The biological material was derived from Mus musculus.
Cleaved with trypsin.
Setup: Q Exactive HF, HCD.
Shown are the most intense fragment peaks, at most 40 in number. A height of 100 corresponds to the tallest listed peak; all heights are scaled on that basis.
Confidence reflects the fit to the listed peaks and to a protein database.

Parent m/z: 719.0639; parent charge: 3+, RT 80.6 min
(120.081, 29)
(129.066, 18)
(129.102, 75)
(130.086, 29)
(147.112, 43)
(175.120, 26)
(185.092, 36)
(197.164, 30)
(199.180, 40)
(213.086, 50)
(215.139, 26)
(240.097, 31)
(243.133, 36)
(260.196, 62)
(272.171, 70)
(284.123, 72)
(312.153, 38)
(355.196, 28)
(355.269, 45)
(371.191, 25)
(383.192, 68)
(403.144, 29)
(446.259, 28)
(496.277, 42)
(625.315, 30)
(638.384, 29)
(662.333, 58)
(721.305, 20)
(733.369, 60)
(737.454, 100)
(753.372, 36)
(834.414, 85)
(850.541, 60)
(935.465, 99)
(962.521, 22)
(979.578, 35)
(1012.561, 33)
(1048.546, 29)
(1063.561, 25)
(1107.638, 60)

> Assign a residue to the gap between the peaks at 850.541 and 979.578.
It works out to 129.037, which fits glutamate (E) (residue mass 129.043).

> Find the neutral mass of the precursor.
From (m/z − 1.00728) × 3 we get 2154.170 Da.

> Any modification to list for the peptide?
No.

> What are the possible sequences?
KLLPDAVLEQLTTASEADIK (secure)

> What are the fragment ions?
y1: 147.112
y2: 260.196
y4: 446.259
y6: 662.333
y7: 733.369
y8: 834.414
y9: 935.465
y10: 1048.546
b3: 355.269
b6: 638.384
b7: 737.454
b8: 850.541
b9: 979.578
b10: 1107.638
y1-H2O: 129.102
y1-NH3: 130.086
internal-PD-CO: 185.092
internal-PD: 213.086
internal-LT: 215.139
internal-LE: 243.133
internal-PDA: 284.123
internal-LEQ: 371.191
internal-PDAV: 383.192
internal-SEAD: 403.144
internal-PDAVL: 496.277
internal-PDAVLE: 625.315